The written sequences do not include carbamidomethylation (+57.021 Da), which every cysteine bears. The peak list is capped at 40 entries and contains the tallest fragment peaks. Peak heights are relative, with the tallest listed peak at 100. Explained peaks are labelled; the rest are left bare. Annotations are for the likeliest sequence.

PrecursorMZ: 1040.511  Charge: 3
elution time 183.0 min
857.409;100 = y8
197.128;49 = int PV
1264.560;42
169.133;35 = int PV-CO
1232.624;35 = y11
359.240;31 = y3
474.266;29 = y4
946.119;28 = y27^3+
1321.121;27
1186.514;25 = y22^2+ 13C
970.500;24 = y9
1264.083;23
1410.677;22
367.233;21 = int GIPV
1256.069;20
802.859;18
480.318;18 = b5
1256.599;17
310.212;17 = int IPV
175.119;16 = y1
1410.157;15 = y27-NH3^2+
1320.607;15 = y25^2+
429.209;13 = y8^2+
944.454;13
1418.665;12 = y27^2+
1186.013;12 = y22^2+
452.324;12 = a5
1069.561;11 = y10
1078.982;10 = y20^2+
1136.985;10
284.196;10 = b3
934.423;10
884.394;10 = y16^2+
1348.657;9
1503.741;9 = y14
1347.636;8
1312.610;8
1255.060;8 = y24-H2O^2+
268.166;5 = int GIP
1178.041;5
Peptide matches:
1) LGIPVIGVVDTNSSPEGVDYVIPGNDDAIR and a calcium ion in place of two protons (+37.947 Da), position not fixed by the fragments [very likely]

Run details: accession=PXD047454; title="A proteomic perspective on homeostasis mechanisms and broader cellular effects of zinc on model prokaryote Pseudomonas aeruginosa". Taxon: Pseudomonas aeruginosa PAO1. Sample conditions: material: cells; medium: M9 minimal medium; time: 16 h (mid-log phase). Digested with trypsin. Mass spectrometer: Q Exactive.